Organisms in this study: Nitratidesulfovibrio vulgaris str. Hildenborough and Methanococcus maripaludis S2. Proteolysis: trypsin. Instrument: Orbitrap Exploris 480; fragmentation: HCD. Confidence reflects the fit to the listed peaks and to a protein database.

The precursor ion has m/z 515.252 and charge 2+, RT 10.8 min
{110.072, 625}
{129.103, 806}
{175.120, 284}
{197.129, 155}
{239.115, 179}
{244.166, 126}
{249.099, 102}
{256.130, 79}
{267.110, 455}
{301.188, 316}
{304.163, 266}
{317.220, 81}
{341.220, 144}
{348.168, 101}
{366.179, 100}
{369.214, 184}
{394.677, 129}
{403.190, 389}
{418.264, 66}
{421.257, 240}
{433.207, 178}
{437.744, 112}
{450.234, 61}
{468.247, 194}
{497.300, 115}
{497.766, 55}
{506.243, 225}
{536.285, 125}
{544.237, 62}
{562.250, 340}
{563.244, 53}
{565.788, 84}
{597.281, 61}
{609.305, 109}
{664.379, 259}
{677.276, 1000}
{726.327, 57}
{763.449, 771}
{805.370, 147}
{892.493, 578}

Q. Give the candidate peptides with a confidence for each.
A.
#1 (-17.03)-QLKDEEER, probability 0.99

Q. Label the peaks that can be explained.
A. 677.276 is y5 | 403.190 is y6^2+ | 562.250 is y4 | 175.120 is y1 | 304.163 is y2 | 506.243 is prec-18^2+ | 468.247 is b4 | 433.207 is y3 | 197.129 is a2 | 805.370 is y6 | 394.677 is y6-17^2+ | 544.237 is y4-18 | 450.234 is b4-18 | 726.327 is b6
Probable co-eluting peptide: HEVKDVFR/2 at m/z 515.28, with 267.110 is b2 | 366.179 is b3 | 421.257 is y3 | 536.285 is y4 | 609.305 is b5 | 664.379 is y5 | 763.449 is y6 | 892.493 is y7